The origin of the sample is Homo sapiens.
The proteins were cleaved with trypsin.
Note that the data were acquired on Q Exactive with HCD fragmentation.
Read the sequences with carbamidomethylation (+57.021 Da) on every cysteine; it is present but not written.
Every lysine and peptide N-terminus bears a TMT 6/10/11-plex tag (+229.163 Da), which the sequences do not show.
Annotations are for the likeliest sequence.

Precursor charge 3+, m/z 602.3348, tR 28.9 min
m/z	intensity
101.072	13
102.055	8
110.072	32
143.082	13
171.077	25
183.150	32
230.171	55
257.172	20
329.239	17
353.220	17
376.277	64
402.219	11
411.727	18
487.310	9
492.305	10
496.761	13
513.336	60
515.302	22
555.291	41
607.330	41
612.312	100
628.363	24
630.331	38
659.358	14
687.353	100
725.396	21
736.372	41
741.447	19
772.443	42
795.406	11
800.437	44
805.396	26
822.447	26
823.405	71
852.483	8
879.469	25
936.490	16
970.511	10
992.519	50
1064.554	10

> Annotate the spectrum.
101.07 [Imm-Q] | 102.06 [Imm-E] | 110.07 [Imm-H] | 230.17 [intact tag] | 257.17 [y2 2+] | 329.24 [b1] | 376.28 [y1] | 492.31 [b2] | 513.34 [y2] | 607.33 [b3] | 628.36 [y3] | 736.37 [b4] | 741.45 [y4] | 795.41 [a5] | 805.40 [b5-H2O] | 823.41 [b5] | 852.48 [y5-NH3] | 936.49 [b6] | 1064.55 [b7]

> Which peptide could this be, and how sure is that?
VYDESIQLDHK, 0.99

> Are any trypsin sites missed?
It has none.

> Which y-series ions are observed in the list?
y1, y2, y3 and y4.

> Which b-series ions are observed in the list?
b1, b2, b3, b4, b5, b6 and b7.